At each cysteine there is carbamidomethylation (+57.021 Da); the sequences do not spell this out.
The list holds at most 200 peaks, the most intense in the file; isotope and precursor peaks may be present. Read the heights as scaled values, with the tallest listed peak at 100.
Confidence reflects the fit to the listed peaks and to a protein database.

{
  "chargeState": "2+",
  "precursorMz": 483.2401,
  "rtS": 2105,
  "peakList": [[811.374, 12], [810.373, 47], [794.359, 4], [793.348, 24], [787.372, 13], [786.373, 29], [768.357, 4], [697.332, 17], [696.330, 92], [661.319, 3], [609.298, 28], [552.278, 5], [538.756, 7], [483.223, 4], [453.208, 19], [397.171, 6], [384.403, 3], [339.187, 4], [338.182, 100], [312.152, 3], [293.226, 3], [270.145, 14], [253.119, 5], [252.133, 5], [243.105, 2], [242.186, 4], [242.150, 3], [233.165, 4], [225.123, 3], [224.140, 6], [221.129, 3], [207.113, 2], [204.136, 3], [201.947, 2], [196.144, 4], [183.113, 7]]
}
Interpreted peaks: 338.182 -> y2 +YR | 453.208 -> y3 +D | 552.278 -> y4 +V | 609.298 -> y5 +G | 696.330 -> y6 +S | 810.373 -> y7 +N | 270.145 -> b2 +(ac)-LN | 793.348 -> y7-NH3 | 252.133 -> b2-H2O | 253.119 -> b2-NH3 | 397.171 -> b4-NH3 | 242.150 -> a2 | 339.187 -> y2 13C | 697.332 -> y6 13C | 811.374 -> y7 13C
Proposed peptides: {"(ac)-LNSGVDYR": "confident"}
Mods: acetylation on the N-terminus
Chemical formula: C41H64N12O15
Matched intensity: 77%
Cleavages seen: 6 of 7
Taxon: Homo sapiens
Neutral mass: 964.466 Da

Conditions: The sample originates from Homo sapiens. Exosomes/extracellular vesicles isolated from AML blast culture supernatants; proteins digested and analysed by LC-MS/MS on a Q Exactive. Recorded for this sample: material: exosomes (extracellular vesicles) from AML blasts; clinical group: acute myeloid leukemia; method: LC-MS/MS, Q Exactive. The proteins were cleaved with trypsin. The peptide ions were fragmented by HCD.